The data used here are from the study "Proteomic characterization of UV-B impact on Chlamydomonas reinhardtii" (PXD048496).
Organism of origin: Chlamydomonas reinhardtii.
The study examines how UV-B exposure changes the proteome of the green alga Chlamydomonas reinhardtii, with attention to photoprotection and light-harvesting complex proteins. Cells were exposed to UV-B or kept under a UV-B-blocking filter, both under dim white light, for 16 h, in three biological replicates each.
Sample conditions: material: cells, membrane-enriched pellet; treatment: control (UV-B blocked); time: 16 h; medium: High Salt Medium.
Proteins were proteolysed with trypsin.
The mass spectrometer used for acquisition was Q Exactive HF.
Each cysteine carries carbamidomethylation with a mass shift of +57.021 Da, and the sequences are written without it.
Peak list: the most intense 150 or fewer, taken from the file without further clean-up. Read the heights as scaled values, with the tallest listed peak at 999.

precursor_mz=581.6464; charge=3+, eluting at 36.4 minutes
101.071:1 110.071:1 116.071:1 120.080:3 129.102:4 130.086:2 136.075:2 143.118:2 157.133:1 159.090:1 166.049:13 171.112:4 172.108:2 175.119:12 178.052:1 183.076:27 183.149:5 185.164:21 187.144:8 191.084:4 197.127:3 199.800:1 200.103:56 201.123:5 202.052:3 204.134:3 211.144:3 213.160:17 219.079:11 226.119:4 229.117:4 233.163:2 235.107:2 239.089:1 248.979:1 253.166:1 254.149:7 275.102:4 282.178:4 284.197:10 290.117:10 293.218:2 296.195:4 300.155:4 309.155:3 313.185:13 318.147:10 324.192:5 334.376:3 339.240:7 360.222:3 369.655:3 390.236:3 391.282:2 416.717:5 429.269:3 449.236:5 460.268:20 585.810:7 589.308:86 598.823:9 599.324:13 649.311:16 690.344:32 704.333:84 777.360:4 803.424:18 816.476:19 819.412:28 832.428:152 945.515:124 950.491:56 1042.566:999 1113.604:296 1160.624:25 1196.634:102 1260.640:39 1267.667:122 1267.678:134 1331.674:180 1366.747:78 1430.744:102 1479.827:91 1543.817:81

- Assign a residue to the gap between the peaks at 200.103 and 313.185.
  Delta = 113.082; match: leucine or isoleucine (L/I) (residue mass 113.084).

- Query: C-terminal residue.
  It is arginine (R).

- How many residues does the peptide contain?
  15 amino acid residues.

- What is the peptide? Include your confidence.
  AQLVAM(ox)APIKDEWVR - 0.99

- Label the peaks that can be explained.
  1042.566 -> y8, 1113.604 -> y9, 1331.674 -> y11, 832.428 -> y6, 1267.678 -> y11-CH4SO, 945.515 -> y7, 1430.744 -> y12, 1196.634 -> y10-CH4SO, 1479.827 -> y13-CH4SO, 589.308 -> y4, 704.333 -> y5, 1543.817 -> y13, 1366.747 -> y12-CH4SO, 200.103 -> b2, 1260.640 -> y10, 183.076 -> b2-NH3, 185.164 -> int(LV-CO), 460.268 -> y3, 213.160 -> int(LV), 313.185 -> b3, 175.119 -> y1, 219.079 -> int(AM(ox)), 290.117 -> int(AM(ox)A), 318.147 -> int(VAM(ox)), 284.197 -> int(LVA), 339.240 -> int(PIK), 416.717 -> y6(2+), 183.149 -> int(PI-CO), 171.112 -> int(VA), 282.178 -> int(API), 191.084 -> int(AM(ox)-CO), 211.144 -> int(PI), 143.118 -> int(VA-CO), 172.108 -> a2, 159.090 -> imm(W), 101.071 -> imm(Q)

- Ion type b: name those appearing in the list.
  b2 and b3.

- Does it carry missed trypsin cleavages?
  1, C-terminal to K10.